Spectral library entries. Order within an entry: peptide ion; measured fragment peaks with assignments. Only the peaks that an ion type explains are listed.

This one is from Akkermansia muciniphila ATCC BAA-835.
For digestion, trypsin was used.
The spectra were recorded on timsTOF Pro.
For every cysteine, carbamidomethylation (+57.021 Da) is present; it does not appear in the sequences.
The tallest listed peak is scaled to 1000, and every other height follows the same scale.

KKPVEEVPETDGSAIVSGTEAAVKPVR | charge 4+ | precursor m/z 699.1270
371.240,55 = y3
405.738,86 = b7²⁺
443.176,42 = PETD internal
453.317,47 = b4
455.212,55 = PVEE internal
499.335,27 = y4
518.786,114 = b9²⁺
554.279,62 = PVEEV internal
560.306,38 = b10-H2O²⁺
586.651,50 = y18³⁺
598.397,50 = y5
655.335,153 = b12²⁺
669.438,22 = y6
689.847,44 = b13-H2O²⁺
711.401,168 = b6
740.476,106 = y7
782.480,61 = a7
810.470,481 = b7
1027.582,124 = y10
1036.564,54 = b9
1037.560,63 = b9 13C
1114.621,416 = y11
1137.612,144 = b10
1213.687,634 = y12
1252.640,163 = b11
1291.654,38 = b12-H2O
1326.772,460 = y13
1396.692,123 = b13
1397.806,185 = y14
1439.728,67 = a14
1449.721,141 = b14-H2O
1467.728,168 = b14
1484.834,114 = y15
1541.860,273 = y16
1580.806,240 = b15
1656.890,176 = y17
1679.885,85 = b16
1757.938,144 = y18
1766.906,42 = b17
1886.980,58 = y19
1966.011,197 = y20-H2O
1984.031,1000 = y20
2793.492,797 = prec
ID confidence: 0.99

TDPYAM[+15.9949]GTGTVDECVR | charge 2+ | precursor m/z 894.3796
274.187,20 = y2
332.159,51 = PYA internal
434.214,44 = y3
477.197,65 = b4
548.234,118 = b5
563.267,53 = y4
678.296,53 = y5
695.271,123 = b6
777.360,22 = y6
843.847,29 = y15²⁺
878.412,28 = y7
885.372,258 = prec-H2O²⁺
935.421,84 = y8
1093.486,68 = y10
1553.671,67 = y14-H2O
1571.678,1000 = y14
ID confidence: 0.99